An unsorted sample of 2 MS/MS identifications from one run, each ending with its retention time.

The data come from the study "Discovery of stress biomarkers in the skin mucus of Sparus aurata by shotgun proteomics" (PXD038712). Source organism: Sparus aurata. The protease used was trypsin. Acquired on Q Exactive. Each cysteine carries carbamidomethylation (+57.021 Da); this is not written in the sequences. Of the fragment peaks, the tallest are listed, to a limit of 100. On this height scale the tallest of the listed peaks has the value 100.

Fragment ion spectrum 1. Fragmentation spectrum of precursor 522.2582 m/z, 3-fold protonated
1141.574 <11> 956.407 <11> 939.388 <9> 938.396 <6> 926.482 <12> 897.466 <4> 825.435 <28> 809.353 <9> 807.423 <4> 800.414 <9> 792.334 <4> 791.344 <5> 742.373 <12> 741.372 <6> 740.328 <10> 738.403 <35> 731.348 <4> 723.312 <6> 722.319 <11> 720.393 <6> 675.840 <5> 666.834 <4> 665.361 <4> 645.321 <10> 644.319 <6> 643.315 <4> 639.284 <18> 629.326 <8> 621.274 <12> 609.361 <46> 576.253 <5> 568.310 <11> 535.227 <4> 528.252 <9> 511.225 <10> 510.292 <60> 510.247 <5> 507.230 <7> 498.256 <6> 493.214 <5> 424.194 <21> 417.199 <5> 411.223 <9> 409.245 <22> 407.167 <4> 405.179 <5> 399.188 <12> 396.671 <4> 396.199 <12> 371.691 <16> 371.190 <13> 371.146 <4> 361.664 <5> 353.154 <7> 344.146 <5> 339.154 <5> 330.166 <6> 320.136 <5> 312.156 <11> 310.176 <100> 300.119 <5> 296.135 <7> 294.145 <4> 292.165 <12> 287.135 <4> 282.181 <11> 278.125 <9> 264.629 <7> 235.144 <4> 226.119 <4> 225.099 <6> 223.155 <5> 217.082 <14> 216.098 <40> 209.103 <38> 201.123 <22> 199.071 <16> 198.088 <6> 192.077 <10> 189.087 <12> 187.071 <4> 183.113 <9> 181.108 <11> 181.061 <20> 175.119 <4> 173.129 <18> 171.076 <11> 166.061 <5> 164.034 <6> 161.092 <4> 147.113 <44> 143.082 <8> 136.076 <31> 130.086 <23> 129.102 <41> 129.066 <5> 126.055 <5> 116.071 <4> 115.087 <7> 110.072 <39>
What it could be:
#1 SQAHSQTSEVTVYK: almost certain, 99%
What each peak is: 110.07 [immonium H] | 129.10 [y1-H2O] | 130.09 [y1-NH3] | 136.08 [immonium Y] | 147.11 [y1] | 161.09 [internal TS-CO] | 171.08 [internal TS-H2O] | 173.13 [internal VT-CO] | 181.11 [internal AH-CO] | 183.11 [internal VT-H2O] | 189.09 [internal TS] | 198.09 [b2-H2O] | 199.07 [b2-NH3] | 201.12 [internal VT] | 209.10 [internal AH] | 216.10 [b2] | 217.08 [internal SE] | 225.10 [internal HS] | 278.13 [internal AHS-H2O] | 287.14 [b3] | 292.17 [y2-H2O] | 296.14 [internal AHS] | 310.18 [y2] | 312.16 [internal EVT-H2O] | 330.17 [internal EVT] | 353.15 [internal HSQ] | 361.66 [b7-H2O 2+] | 396.20 [a4] | 405.18 [b8-H2O 2+] | 407.17 [b4-NH3] | 409.25 [y3] | 417.20 [internal TSEV] | 424.19 [b4] | 493.21 [b5-H2O] | 510.29 [y4] | 511.23 [b5] | 609.36 [y5] | 621.27 [b6-H2O] | 639.28 [b6] | 720.39 [y6-H2O] | 722.32 [b7-H2O] | 723.31 [b7-NH3] | 738.40 [y6] | 740.33 [b7] | 807.42 [y7-H2O] | 809.35 [b8-H2O] | 825.44 [y7] | 926.48 [y8] | 938.40 [b9-H2O] | 939.39 [b9-NH3] | 956.41 [b9] | 1141.57 [y10]
Eluted at 20.0 min

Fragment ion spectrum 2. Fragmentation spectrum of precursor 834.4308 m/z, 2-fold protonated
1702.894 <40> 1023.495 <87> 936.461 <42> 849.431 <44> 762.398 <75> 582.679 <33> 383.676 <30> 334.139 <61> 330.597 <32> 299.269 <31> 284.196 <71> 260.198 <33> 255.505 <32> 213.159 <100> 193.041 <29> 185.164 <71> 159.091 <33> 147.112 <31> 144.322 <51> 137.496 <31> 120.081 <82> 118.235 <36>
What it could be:
#1 VLAFDVSSSPEFELK: almost certain, 99%
What each peak is: 120.08 [immonium F] | 147.11 [y1] | 185.16 [a2] | 213.16 [b2] | 260.20 [y2] | 284.20 [b3] | 334.14 [internal AFD] | 762.40 [y6] | 849.43 [y7] | 936.46 [y8] | 1023.50 [y9]
Eluted at 118.3 min